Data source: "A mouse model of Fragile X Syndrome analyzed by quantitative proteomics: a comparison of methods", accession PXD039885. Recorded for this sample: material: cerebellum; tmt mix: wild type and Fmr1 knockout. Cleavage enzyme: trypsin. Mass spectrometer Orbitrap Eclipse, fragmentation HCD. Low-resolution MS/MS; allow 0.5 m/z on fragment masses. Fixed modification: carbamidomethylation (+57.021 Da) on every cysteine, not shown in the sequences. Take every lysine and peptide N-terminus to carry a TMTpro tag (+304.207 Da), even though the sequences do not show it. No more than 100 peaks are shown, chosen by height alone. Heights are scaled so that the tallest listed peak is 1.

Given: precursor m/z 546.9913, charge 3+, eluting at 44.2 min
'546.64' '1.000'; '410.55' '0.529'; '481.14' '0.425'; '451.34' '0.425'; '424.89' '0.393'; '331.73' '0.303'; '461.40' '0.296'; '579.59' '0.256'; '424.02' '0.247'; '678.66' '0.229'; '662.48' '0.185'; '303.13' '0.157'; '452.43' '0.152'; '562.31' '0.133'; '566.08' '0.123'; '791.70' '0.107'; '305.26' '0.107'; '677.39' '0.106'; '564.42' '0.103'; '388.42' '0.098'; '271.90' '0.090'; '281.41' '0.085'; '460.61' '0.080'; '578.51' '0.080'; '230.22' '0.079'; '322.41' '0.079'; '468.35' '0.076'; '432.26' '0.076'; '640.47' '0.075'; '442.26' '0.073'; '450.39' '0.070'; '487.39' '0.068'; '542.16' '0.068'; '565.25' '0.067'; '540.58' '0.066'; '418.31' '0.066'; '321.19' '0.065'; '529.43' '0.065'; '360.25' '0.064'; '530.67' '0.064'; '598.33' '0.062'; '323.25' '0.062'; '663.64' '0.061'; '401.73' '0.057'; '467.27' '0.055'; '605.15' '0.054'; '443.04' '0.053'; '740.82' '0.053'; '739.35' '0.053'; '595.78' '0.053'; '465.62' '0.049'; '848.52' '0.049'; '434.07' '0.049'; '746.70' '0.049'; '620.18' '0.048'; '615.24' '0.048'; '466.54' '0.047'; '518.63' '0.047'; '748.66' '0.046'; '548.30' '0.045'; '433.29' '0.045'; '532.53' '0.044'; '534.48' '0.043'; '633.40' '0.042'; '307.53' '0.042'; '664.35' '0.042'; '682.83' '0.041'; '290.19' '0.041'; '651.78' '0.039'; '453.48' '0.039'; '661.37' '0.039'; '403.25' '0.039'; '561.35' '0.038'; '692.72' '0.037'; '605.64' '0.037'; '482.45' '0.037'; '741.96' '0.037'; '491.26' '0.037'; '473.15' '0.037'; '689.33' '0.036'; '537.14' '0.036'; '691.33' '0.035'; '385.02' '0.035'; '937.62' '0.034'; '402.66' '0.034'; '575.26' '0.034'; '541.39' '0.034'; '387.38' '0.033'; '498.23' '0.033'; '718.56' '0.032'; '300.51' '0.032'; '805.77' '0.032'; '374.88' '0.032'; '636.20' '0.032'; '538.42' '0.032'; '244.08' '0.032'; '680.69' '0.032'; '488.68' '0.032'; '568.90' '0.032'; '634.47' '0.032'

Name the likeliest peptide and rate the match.
1. YHGWLVQK | 0.99

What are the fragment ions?
331.73: b3^2+
424.89: b4^2+
451.34: y1
452.43: y1 iso1
468.35: b1
481.14: b5^2+ or y5-NH3^2+
579.59: y2
605.64: b2
662.48: b3
663.64: b3 iso1
678.66: y3
791.70: y4
848.52: b4

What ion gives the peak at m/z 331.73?
m/z 331.73 is b3^2+: the first 3 residues (YHG), charge 2+.

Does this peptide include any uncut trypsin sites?
None.

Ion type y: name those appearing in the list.
y1, y2, y3 and y4.

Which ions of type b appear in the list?
b1, b2, b3 and b4.